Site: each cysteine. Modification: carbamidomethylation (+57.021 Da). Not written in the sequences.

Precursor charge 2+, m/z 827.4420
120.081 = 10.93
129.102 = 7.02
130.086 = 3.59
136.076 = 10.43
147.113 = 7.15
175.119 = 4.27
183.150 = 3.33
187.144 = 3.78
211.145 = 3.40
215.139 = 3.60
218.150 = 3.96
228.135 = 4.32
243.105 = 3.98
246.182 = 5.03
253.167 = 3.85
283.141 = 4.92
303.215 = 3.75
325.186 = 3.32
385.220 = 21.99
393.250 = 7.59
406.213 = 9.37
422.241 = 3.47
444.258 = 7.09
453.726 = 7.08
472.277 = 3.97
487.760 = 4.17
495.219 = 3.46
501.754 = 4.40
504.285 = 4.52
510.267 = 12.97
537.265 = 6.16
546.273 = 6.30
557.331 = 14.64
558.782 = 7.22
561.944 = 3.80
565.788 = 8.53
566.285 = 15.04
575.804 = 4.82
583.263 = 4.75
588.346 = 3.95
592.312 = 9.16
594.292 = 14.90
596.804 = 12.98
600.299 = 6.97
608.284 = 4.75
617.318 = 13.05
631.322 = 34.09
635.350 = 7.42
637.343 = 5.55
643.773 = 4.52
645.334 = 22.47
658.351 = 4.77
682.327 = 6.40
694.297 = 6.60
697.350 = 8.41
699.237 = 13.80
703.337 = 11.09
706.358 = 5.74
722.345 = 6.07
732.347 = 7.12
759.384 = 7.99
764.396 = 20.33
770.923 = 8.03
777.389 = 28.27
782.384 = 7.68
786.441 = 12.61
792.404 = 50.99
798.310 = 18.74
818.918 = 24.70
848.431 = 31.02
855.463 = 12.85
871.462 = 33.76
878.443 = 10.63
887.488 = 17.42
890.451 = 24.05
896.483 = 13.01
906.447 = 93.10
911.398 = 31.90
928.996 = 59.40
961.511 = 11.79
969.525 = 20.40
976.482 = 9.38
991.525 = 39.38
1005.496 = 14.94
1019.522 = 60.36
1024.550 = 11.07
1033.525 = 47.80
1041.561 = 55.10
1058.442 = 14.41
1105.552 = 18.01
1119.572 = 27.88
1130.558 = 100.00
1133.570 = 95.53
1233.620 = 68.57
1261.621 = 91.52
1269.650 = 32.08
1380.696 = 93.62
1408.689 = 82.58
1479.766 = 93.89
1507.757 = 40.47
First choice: IRDPYFNLNQFVK (99%)
Mods: none | Chemical formula: C78H116N20O20 | Calculated monoisotopic mass: 1652.8675 Da | Intensity explained: 47% | Cleavages seen: 9 of 12 | Source protein: Tim44-like domain-containing protein (PPAR00522_LOCUS6551, A0A7S0UX04) | Protein positions: 231-243 | Neutral mass: 1652.869 Da
Fragment ions: imm(F) at 120.081, y1-H2O at 129.102, y1-NH3 at 130.086, imm(Y) at 136.076, y1 at 147.113, y2 at 246.182, b2-NH3 at 253.167, b3 at 385.220, y3 at 393.250, b7++ at 453.726, b8-NH3++ at 501.754, y4-NH3 at 504.285, b8++ at 510.267, b9-NH3++ at 558.782, b10++ at 631.322, y5 at 635.350, b5 at 645.334, b6 at 792.404, p-NH3++ at 818.918, b7 at 906.447, b8 at 1019.522, b9 at 1133.570, b10 at 1261.621, y10 at 1269.650, a11 at 1380.696, b11 at 1408.689, a12 at 1479.766, b12 at 1507.757

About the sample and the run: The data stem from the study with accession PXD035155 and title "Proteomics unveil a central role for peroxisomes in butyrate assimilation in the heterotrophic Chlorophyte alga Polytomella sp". Organism of origin: Polytomella sp. SAG 198.80. The peptides result from digestion with trypsin. The mass spectrometer used for acquisition was Q Exactive HF.